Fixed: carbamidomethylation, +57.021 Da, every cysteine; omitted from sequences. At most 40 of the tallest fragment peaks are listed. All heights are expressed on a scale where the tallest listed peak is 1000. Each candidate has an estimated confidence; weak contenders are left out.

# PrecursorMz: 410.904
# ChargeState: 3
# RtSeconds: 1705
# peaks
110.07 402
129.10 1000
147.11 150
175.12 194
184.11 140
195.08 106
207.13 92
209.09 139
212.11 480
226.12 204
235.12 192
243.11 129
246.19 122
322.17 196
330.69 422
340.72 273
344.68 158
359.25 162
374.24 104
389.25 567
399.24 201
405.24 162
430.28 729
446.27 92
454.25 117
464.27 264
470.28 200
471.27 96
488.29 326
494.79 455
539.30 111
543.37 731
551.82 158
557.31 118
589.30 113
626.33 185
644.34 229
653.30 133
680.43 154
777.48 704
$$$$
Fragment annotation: y1 at 147.11, y2 at 246.19, y4 at 374.24, y5 at 488.29, b3 at 399.24, b4 at 470.28, b5 at 557.31, b6 at 644.34, y1-H2O at 129.10, b5-H2O at 539.30, b6-H2O at 626.33
Peptide call: RLEASSVNGAVK, 99%
PTMs: none
Formula: C51H91N17O18
Monoisotopic mass: 1229.6728 Da
Bond coverage: 8 of 11
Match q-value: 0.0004
Protein: Daptomycin-sensing surface protein LiaX (liaX, A0AAW9JQL8)
Location: 448-459
Species: Carnobacterium maltaromaticum
Neutral mass: 1229.690 Da
Residues whose order the peaks leave open: R1-E3, G9-A10
Probably mixed in: KNPNPHLAIAR/3 at m/z 410.91, with y1 at 175.12, y3 at 359.25, y4 at 430.28, b4 at 454.25, y6 at 680.43, y7 at 777.48

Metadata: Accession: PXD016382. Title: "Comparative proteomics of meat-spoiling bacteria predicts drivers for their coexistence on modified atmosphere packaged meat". The sample: material: bacterial cells; medium: meat simulation medium; time: exponential growth phase. The protein sample was treated with trypsin for digestion. Setup: Q Exactive HF-X, HCD.